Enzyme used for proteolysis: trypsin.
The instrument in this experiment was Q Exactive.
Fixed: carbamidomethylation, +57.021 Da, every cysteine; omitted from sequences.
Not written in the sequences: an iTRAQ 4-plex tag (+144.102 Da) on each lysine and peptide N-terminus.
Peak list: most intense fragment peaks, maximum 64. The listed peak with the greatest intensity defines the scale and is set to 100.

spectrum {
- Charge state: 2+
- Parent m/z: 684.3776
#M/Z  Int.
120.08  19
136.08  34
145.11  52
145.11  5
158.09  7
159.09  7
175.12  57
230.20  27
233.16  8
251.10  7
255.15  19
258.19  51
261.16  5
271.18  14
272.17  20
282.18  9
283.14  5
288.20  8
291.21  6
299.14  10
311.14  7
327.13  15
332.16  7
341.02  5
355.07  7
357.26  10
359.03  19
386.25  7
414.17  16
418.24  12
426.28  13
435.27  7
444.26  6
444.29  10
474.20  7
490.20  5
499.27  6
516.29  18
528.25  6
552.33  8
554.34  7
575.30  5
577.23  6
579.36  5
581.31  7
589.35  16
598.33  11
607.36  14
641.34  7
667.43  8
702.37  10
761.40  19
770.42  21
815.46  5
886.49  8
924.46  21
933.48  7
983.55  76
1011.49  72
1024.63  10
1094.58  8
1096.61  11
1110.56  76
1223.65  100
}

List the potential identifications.
LVSYYYFLR, probability 99%

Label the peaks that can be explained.
120.08 immonium F
136.08 immonium Y
145.11 intact tag
158.09 y1-NH3
175.12 y1
230.20 a1
233.16 int FL-CO
251.10 int SY
258.19 b1
261.16 int FL
271.18 y2-NH3
283.14 int YF-CO
288.20 y2
299.14 int YY-CO
311.14 int YF
327.13 int YY
357.26 b2
414.17 int SYY
418.24 y3-NH3
426.28 b3-H2O
435.27 y3
444.29 b3
474.20 int YYF
490.20 int YYY
577.23 int SYYY
579.36 a4
581.31 y4-NH3
589.35 b4-H2O
598.33 y4
607.36 b4
761.40 y5
770.42 b5
924.46 y6
933.48 b6
1011.49 y7
1110.56 y8

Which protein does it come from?
Heparan sulfate 2-O-sulfotransferase 1 (Hs2st1, Q8R3H7), residues 170 to 178.